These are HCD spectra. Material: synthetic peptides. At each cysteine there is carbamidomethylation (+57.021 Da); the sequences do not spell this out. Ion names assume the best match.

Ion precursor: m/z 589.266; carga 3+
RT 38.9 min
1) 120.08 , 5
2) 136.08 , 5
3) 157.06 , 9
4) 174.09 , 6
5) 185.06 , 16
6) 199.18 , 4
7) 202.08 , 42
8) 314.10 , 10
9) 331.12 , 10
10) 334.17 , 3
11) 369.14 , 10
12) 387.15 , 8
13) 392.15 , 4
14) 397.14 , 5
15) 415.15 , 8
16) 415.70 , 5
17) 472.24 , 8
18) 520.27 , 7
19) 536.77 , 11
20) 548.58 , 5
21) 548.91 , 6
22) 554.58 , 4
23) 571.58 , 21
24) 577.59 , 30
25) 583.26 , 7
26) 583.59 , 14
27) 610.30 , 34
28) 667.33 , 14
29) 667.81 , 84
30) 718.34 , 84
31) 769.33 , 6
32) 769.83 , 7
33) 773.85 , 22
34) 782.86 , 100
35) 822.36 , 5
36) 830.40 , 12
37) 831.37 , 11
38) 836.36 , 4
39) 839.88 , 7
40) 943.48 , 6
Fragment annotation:
- 520.27: y4
- 667.33: y5 +F
- 334.17: y5++
- 830.40: y6 +Y
- 415.70: y6++
- 943.48: y7 +L
- 472.24: y7++
- 536.77: y8++ +E
- 610.30: y9++ +F
- 667.81: y10++ +D
- 718.34: y11++ +T
- 782.86: y12++ +E
- 839.88: y13++ +N
- 202.08: b2 +SN
- 331.12: b3 +E
- 773.85: y12-H2O++
- 831.37: y13-NH3++
- 185.06: b2-NH3
- 314.10: b3-NH3
- 415.15: b4-NH3
- 174.09: a2
- 583.26: parent-H2O+++
- 583.59: parent-NH3+++
- 392.15: DFE internal
- 120.08: Imm-F
- 136.08: Imm-Y
ID: SNETDFELYFCGRK
How sure: very strong, 99%
Lower-ranked matches: none in contention
Modified residues: only the fixed ones | Theoretical neutral mass: 1764.7777 Da | Matched intensity: 81% | Bonds covered: 10 of 13 | Residues the ladder does not order: C11-K14